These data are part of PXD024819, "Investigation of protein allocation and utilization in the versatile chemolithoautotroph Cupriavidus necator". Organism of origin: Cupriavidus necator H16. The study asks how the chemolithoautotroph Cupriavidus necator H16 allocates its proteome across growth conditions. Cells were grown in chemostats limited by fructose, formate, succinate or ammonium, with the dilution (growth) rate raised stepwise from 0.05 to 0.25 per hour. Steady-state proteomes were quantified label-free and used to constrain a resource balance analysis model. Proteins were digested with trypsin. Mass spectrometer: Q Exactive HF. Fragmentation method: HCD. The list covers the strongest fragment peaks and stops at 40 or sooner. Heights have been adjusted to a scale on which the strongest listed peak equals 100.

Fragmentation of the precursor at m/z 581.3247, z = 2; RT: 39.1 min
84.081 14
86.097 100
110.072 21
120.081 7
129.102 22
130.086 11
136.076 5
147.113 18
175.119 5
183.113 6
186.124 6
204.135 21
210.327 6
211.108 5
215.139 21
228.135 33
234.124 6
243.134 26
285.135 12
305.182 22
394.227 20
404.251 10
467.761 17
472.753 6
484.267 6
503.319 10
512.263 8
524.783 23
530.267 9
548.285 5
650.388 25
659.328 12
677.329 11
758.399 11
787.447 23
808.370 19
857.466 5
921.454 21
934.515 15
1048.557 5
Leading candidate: INFHFVVTGK
Reliability: 99%
Modifications: none; Monoisotopic mass: 1160.6342 Da; Mass error: +0.5 ppm; Share of listed intensity explained: 77%; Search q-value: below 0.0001; Precursor neutral mass: 1160.635 Da; Residues the ladder does not order: none
Interpreted peaks:
imm. L/I: 86.10
b2: 228.14
y6: 650.39
y7: 787.45
y9²⁺: 524.78
y3: 305.18
y1-H2O: 129.10
y2: 204.14
imm. H: 110.07
y7²⁺: 394.23
y1: 147.11
y8²⁺: 467.76
y8: 934.52
imm. K-NH3: 84.08
internal FH: 285.14
b5: 659.33
b6: 758.40
y1-NH3: 130.09
y4: 404.25
y5: 503.32
b4: 512.26
imm. F: 120.08
y2-H2O: 186.12
a4: 484.27
b7: 857.47
y9: 1048.56
b2-NH3: 211.11
Likely co-fragmented peptide: LEIMEAC[Carbamidomethyl]GIK, charge 2, m/z 582.29; its peaks: b2 243.13, y5 548.29, y6 677.33, y7 808.37, y8 921.45